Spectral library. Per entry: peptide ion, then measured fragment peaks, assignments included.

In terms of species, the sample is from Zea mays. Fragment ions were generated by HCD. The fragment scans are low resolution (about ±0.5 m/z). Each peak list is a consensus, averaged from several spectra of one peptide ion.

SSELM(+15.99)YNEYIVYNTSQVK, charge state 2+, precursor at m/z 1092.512
129.67 Th / 13
135.97 Th / 12
175.13 Th / 18 (b2)
216.16 Th / 14
226.18 Th / 13
239.14 Th / 15
244.08 Th / 13
245.23 Th / 11
261.19 Th / 16
286.26 Th / 33 (b3-H2O)
304.20 Th / 23 (b3)
341.14 Th / 15
372.30 Th / 15
399.28 Th / 14 (b4-H2O)
417.26 Th / 17 (b4)
425.24 Th / 12
456.35 Th / 14
459.45 Th / 12
461.30 Th / 19 (y4)
469.21 Th / 17
505.40 Th / 12
528.30 Th / 13
546.32 Th / 11 (b5-H2O)
562.43 Th / 23 (y5)
564.35 Th / 13 (b5)
597.43 Th / 15
616.15 Th / 12
650.22 Th / 14
663.50 Th / 16
666.43 Th / 16
676.48 Th / 35 (y6)
677.49 Th / 14 (y6 isotope)
727.39 Th / 12 (b6)
774.49 Th / 12
810.51 Th / 16
839.51 Th / 63 (y7)
840.57 Th / 31 (y7 isotope)
841.51 Th / 20
842.46 Th / 11
906.58 Th / 13
938.61 Th / 79 (y8)
939.59 Th / 23 (y8 isotope)
953.49 Th / 12 (b8-NH3)
1011.51 Th / 14
1021.60 Th / 12
1051.64 Th / 56 (y9)
1052.67 Th / 22 (y9 isotope)
1060.83 Th / 12
1149.60 Th / 100
1150.70 Th / 49
1151.61 Th / 17
1214.73 Th / 30 (y10)
1215.74 Th / 27 (y10 isotope)
1216.72 Th / 15
1231.80 Th / 57
1232.71 Th / 41
1233.74 Th / 14
1246.69 Th / 15 (b10)
1343.77 Th / 16 (y11)
1344.77 Th / 17 (y11 isotope)
1457.78 Th / 30 (y12)
1458.83 Th / 26 (y12 isotope)
1620.88 Th / 22 (y13)
1621.88 Th / 30
Match confidence: 99%

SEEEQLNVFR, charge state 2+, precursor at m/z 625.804
129.37 Th / 26
135.93 Th / 17
154.11 Th / 16
171.11 Th / 24
175.13 Th / 48 (y1)
183.11 Th / 16
185.18 Th / 12
189.10 Th / 86 (a2)
199.26 Th / 15
201.26 Th / 9
203.12 Th / 14
217.13 Th / 88 (b2)
231.14 Th / 12
235.18 Th / 9
240.15 Th / 9
241.15 Th / 24
242.22 Th / 10
253.22 Th / 11
258.23 Th / 11
259.18 Th / 23
305.23 Th / 12 (y2-NH3)
322.22 Th / 58 (y2)
328.18 Th / 15 (b3-H2O)
346.20 Th / 29 (b3)
369.25 Th / 23
402.38 Th / 9
421.37 Th / 34 (y3)
422.34 Th / 10 (y3 isotope)
439.20 Th / 9
464.38 Th / 17
475.24 Th / 17 (b4)
482.41 Th / 9
518.33 Th / 12
535.41 Th / 78 (y4)
536.38 Th / 25 (y4 isotope)
584.61 Th / 27
585.25 Th / 17 (b5-H2O)
588.46 Th / 14
590.63 Th / 23
603.45 Th / 15 (b5)
648.49 Th / 94 (y5)
649.38 Th / 21 (y5 isotope)
678.43 Th / 9
717.52 Th / 23
758.74 Th / 14
759.50 Th / 31 (y6-NH3)
760.47 Th / 10 (y6-NH3 isotope)
776.56 Th / 100 (y6)
777.56 Th / 24 (y6 isotope)
807.62 Th / 11
816.79 Th / 24
830.53 Th / 15 (b7)
878.54 Th / 17
887.57 Th / 14 (y7-H2O)
888.62 Th / 13
905.58 Th / 81 (y7)
906.55 Th / 21 (y7 isotope)
927.66 Th / 25
928.60 Th / 11
1016.66 Th / 19
1017.56 Th / 15
1020.55 Th / 14
1034.59 Th / 96 (y8)
1035.60 Th / 30 (y8 isotope)
Match confidence: 99%

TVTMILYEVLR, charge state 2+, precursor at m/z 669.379
129.21 Th / 12
136.04 Th / 5 (immonium Y)
155.15 Th / 2
158.16 Th / 4 (y1-NH3)
175.15 Th / 17 (y1)
205.12 Th / 18
216.19 Th / 2
233.05 Th / 22
314.36 Th / 3
315.29 Th / 2
388.27 Th / 5
456.31 Th / 2
528.36 Th / 7 (b5-H2O)
530.33 Th / 2
652.62 Th / 2
792.57 Th / 100 (y6)
905.64 Th / 70 (y7)
1036.63 Th / 31 (y8)
1093.78 Th / 3
1137.69 Th / 91 (y9)
1138.67 Th / 49 (y9 isotope)
1139.66 Th / 10
Match confidence: 99%